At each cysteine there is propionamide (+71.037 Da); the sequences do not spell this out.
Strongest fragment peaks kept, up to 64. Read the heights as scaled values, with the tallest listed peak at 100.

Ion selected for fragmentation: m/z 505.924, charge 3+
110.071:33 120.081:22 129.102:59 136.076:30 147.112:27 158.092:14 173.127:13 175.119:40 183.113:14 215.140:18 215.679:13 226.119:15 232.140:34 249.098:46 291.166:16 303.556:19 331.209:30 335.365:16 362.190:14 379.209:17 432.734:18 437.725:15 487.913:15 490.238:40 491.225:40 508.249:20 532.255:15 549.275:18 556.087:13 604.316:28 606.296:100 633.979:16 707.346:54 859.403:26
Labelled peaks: 175.119 -> y1, 232.140 -> y2, 331.209 -> y3, 549.275 -> y4, 606.296 -> y5, 707.346 -> y6, 379.209 -> b3, 508.249 -> b4, 158.092 -> y1-NH3, 532.255 -> y4-NH3, 249.098 -> b2-NH3, 490.238 -> b4-H2O, 491.225 -> b4-NH3, 604.316 -> b5-NH3, 110.071 -> Imm-H
Assignment: QHIEISTTGW(diox)VGR
Conf.: good
PTMs: dioxidation on W10; Formula: C65H102N20O22; Protein match: Dipeptidyl peptidase 4 (DPP4, P81425); Protein positions: 343-355; Measured neutral mass: 1514.750 Da

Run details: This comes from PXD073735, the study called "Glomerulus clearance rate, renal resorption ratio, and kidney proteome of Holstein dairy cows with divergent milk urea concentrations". The sample was prepared from Bos taurus. Sample conditions: strain: German Holstein; material: kidney cortex and medulla; medium: total mixed ration, 15% crude protein. Protease for the digest: trypsin. Measurements were performed with Q Exactive HF as the instrument.